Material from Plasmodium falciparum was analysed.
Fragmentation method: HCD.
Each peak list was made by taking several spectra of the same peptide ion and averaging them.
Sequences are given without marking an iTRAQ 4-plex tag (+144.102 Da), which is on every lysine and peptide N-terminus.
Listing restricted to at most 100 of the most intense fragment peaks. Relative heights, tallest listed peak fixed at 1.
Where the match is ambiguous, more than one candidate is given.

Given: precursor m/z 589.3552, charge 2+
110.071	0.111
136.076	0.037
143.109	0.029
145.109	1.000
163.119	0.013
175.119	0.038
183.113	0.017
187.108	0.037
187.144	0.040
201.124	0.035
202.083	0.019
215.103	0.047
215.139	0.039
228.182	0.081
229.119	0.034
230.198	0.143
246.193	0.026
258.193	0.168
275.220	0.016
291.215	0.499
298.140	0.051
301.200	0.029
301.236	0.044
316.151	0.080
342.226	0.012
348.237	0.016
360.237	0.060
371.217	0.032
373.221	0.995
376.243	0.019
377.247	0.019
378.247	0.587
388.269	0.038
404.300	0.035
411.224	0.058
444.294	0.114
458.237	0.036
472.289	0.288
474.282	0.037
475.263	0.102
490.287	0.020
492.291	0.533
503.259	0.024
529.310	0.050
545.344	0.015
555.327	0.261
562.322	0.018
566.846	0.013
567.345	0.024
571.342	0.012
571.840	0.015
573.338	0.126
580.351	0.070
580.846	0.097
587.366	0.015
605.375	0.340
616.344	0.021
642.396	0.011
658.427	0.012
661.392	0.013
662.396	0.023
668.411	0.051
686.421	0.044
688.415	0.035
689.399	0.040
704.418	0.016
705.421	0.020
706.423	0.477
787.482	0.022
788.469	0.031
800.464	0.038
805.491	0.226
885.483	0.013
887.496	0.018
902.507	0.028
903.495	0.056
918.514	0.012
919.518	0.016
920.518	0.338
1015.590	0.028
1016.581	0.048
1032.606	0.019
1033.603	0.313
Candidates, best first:
- IDVTLNSK, 99%
Bonds covered: 7 of 7; Residues whose order the peaks leave open: none
Peak annotations: 291.215 y1, 378.247 y2, 492.291 y3, 605.375 y4, 706.423 y5, 805.491 y6, 920.518 y7, 258.193 b1, 373.221 b2, 472.289 b3, 573.338 b4, 686.421 b5, 800.464 b6, 887.496 b7, 360.237 y2-H2O, 474.282 y3-H2O, 475.263 y3-NH3, 587.366 y4-H2O, 688.415 y5-H2O, 689.399 y5-NH3, 787.482 y6-H2O, 788.469 y6-NH3, 902.507 y7-H2O, 903.495 y7-NH3, 555.327 b4-H2O, 668.411 b5-H2O, 230.198 a1, 444.294 a3, 545.344 a4, 658.427 a5, 580.351 parent-H2O 2+, 580.846 parent-NH3 2+, 183.113 internal-VT-H2O, 187.108 internal-DV-CO, 187.144 internal-TL-CO, 201.124 internal-VT, 202.083 internal-NS, 215.103 internal-DV, 215.139 internal-TL, 298.140 internal-DVT-H2O, 316.151 internal-DVT, 145.109 tag ion